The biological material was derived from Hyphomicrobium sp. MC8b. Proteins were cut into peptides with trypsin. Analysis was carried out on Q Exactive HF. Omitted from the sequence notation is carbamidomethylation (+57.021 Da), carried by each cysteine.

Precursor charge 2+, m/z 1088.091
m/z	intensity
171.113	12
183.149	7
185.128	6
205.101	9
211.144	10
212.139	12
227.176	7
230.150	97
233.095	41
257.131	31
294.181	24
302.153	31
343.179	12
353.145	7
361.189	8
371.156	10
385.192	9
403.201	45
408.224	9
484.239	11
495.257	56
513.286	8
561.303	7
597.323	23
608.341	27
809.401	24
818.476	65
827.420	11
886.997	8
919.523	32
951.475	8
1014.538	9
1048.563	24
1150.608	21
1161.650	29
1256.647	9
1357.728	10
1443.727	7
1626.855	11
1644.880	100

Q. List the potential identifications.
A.
- GLMTKPSGEIIETPIISNFK: very strong, 99%

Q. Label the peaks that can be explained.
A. 171.113 b2 | 183.149 PI-CO internal | 205.101 MT-CO internal | 211.144 PI internal | 212.139 TK-H2O internal | 227.176 II internal | 230.150 TK internal | 233.095 MT internal | 294.181 y2 | 302.153 b3 | 343.179 MTK-H2O internal | 361.189 MTK internal | 371.156 PSGE internal | 385.192 b4-H2O | 403.201 b4 | 408.224 y3 | 484.239 PSGEI internal | 495.257 y4 | 513.286 b5-H2O | 597.323 PSGEII internal | 608.341 y5 | 818.476 y7 | 886.997 y16(2+) | 919.523 y8 | 1014.538 b10 | 1048.563 y9 | 1161.650 y10 | 1256.647 b12 | 1626.855 y15-H2O | 1644.880 y15

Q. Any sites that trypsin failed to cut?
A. No missed cleavages.